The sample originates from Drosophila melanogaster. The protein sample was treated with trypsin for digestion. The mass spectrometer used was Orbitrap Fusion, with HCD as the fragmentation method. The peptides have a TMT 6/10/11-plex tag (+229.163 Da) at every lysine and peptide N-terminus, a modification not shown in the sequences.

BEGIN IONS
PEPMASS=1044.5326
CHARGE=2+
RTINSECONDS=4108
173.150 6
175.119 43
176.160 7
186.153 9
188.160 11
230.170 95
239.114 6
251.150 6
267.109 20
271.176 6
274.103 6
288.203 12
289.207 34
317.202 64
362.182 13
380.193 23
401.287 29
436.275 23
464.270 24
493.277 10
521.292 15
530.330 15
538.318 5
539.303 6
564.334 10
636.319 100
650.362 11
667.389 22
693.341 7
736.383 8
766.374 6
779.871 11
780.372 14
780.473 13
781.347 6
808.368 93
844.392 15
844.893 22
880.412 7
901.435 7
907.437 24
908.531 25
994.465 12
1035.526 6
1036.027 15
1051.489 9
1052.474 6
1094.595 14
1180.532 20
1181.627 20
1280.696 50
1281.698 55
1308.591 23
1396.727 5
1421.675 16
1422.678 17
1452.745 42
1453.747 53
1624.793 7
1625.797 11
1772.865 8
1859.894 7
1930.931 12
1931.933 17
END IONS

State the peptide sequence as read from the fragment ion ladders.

Precursor record: m/z 1044.5326 | charge 2+ | neutral mass 2087.051 Da.

For the y series, read from the C-terminus and start from water plus a proton (19.018):
y1 175.119: +156.101 = R
y2 288.203: +113.084 = L/I
y3 401.287: +113.084 = L/I
y4 530.330: +129.043 = E
y5 667.389: +137.059 = H
y6 780.473: +113.084 = L/I
y7 908.531: +128.058 = Q
y(n) 1094.595: +186.064 = a gap that could be W, or A + D, or E + G
y(n) 1181.627: +87.032 = S
y(n) 1280.696: +99.069 = V
y(n) 1452.745: +172.049 = a gap that could be D + G
y(n) 1624.793: +172.048 = a gap that could be D + G
MH+ exceeds the last y ion by 463.26, corresponding to a gap that could be A + Y, or F + S, or H + P, after taking off the terminal +229.16

b ladder, starting at 1.007 for a proton, read from the N-terminus:
b1 317.202: +316.195 = S with the terminal +229.16
b2 464.270: +147.068 = F
b3 521.292: +57.022 = G
b4 636.319: +115.027 = D
b5 693.341: +57.022 = G
b6 808.368: +115.027 = D
b7 907.437: +99.069 = V
b8 994.465: +87.028 = S
b9 1051.489: +57.024 = G
b10 1180.532: +129.043 = E
b11 1308.591: +128.059 = Q
b12 1421.675: +113.084 = L/I

The assignment is SFGDGDVSGEQLHEILR, and calculation gives its mass as 2087.049 Da. Caveat: nothing in these steps tells L from I.

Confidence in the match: confident, 99%
Fragment annotation:
m/z 175.119: y1
m/z 230.170: tag ion
m/z 239.114: internal-HE-CO
m/z 251.150: internal-LH
m/z 267.109: internal-HE
m/z 271.176: y2-NH3
m/z 274.103: internal-SGE
m/z 288.203: y2
m/z 289.207: a1
m/z 317.202: b1
m/z 362.182: internal-LHE-H2O
m/z 380.193: internal-LHE
m/z 401.287: y3
m/z 436.275: a2
m/z 464.270: b2
m/z 493.277: internal-LHEI
m/z 521.292: b3
m/z 530.330: y4
m/z 636.319: b4
m/z 650.362: y5-NH3
m/z 667.389: y5
m/z 693.341: b5
m/z 779.871: b13++
m/z 780.372: a6
m/z 780.473: y6
m/z 808.368: b6
m/z 844.392: b14++
m/z 844.893: b14++ isotope
m/z 907.437: b7
m/z 908.531: y7
m/z 994.465: b8
m/z 1035.526: p-H2O++
m/z 1036.027: p-NH3++
m/z 1051.489: b9
m/z 1094.595: y9
m/z 1180.532: b10
m/z 1181.627: y10
m/z 1280.696: y11
m/z 1281.698: y11 isotope
m/z 1308.591: b11
m/z 1421.675: b12
m/z 1422.678: b12 isotope
m/z 1452.745: y13
m/z 1453.747: y13 isotope
m/z 1624.793: y15
m/z 1625.797: y15 isotope